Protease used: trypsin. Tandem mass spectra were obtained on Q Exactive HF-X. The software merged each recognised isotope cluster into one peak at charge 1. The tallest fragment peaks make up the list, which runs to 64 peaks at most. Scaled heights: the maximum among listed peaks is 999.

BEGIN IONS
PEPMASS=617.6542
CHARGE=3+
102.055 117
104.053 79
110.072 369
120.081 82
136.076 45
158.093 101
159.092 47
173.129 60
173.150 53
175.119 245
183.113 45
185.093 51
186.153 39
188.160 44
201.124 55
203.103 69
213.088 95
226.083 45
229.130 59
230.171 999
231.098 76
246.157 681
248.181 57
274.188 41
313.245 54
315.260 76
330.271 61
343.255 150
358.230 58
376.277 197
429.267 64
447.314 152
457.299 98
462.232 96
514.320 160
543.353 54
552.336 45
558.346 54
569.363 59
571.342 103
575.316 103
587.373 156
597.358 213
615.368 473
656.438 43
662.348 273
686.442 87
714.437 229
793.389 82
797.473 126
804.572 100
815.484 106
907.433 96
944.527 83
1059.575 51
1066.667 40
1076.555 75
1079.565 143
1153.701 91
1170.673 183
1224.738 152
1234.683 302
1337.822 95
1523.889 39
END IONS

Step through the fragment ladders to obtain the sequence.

The neutral mass is 1849.941 Da for the 3+ precursor at m/z 617.6542.

y ions: C-terminus first, starting mass water plus a proton (19.018):
y1 175.119: +156.101 = R
y2 246.157: +71.038 = A
y4 462.232: +216.075 = perhaps D + T, or E + S (order unknown)
y5 575.316: +113.084 = L/I
y6 662.348: +87.032 = S
y7 793.389: +131.041 = M
y8 907.433: +114.044 = N
The gap from the last y ion to the whole peptide (MH+) is 943.52, which corresponds to an unread stretch

b ladder as read from the N-terminus, with a proton (1.007) as the base:
b1 343.255: +342.248 = L/I with the terminal +229.16
b2 457.299: +114.044 = N
b3 514.320: +57.021 = G
b4 615.368: +101.048 = T
b5 714.437: +99.069 = V
b6 815.484: +101.047 = T
b7 944.527: +129.043 = E

Reading, N- to C-terminus: [TMT6plex]-LNGTVTENMSL(216.075 Da)AR (unresolved stretches are given as masses). Mass does not tell L from I, so L stands for either.

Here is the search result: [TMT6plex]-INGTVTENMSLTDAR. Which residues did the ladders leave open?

TD weighs 216.075, for the gap of 216.075.
Its calculated mass is 1849.941 Da, and the precursor gives 1849.941.

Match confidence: 0.99
Interpreted peaks: 102.055 [immonium E], 104.053 [immonium M], 158.093 [y1-NH3], 173.129 [int(TV-CO)], 175.119 [y1], 183.113 [int(TV-H2O)], 201.124 [int(TV)], 203.103 [int(TE-CO)], 213.088 [int(TE-H2O)], 229.130 [y2-NH3], 230.171 [cleaved tag], 231.098 [int(TE)], 246.157 [y2], 315.260 [a1], 343.255 [b1], 457.299 [b2], 462.232 [y4], 514.320 [b3], 575.316 [y5], 587.373 [a4], 597.358 [b4-H2O], 615.368 [b4], 662.348 [y6], 686.442 [a5], 714.437 [b5], 793.389 [y7], 797.473 [b6-H2O], 815.484 [b6], 907.433 [y8], 944.527 [b7]